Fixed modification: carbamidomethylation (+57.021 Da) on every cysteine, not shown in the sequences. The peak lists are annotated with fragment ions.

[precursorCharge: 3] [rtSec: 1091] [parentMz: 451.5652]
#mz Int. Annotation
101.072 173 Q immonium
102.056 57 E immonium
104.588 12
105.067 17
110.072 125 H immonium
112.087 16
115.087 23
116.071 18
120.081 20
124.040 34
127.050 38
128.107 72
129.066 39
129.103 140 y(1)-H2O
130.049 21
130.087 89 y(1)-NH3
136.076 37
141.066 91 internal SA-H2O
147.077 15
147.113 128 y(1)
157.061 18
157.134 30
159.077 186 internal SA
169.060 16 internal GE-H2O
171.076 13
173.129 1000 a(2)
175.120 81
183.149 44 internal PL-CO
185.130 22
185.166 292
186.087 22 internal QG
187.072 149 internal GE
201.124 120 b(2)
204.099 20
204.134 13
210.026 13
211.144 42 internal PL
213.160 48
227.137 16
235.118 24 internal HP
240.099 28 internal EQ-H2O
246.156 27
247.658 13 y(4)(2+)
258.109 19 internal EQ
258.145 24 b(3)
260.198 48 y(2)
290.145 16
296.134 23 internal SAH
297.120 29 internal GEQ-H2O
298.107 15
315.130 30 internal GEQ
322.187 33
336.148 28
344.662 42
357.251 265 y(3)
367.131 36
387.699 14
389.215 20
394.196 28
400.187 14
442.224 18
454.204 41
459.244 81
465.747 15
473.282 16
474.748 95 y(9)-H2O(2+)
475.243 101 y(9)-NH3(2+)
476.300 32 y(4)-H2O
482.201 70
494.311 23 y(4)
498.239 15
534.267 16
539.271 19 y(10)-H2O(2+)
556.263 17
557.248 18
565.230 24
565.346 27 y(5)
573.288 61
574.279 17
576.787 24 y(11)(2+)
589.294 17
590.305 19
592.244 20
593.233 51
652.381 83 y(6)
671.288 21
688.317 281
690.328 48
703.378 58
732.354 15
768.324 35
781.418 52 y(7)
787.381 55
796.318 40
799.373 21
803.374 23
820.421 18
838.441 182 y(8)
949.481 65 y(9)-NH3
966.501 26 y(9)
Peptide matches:
  SIGEQGESAHPLK, probability 0.99
PTMs: none | Theoretical neutral mass: 1351.6732 Da | Precursor mass error: +0.4 ppm | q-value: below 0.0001 | From protein: DUS-like FMN-binding domain-containing protein (FUG_LOCUS580531, A0A2H3FW97) | Protein's organism: Gibberella zeae | Precursor neutral mass: 1351.674 Da | Order taken from the database: S1-I2

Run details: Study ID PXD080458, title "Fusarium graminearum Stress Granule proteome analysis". Taxonomy: Fusarium graminearum. The sample: extract: stress granule-enriched fraction. For digestion, trypsin was used. Recorded on Q Exactive.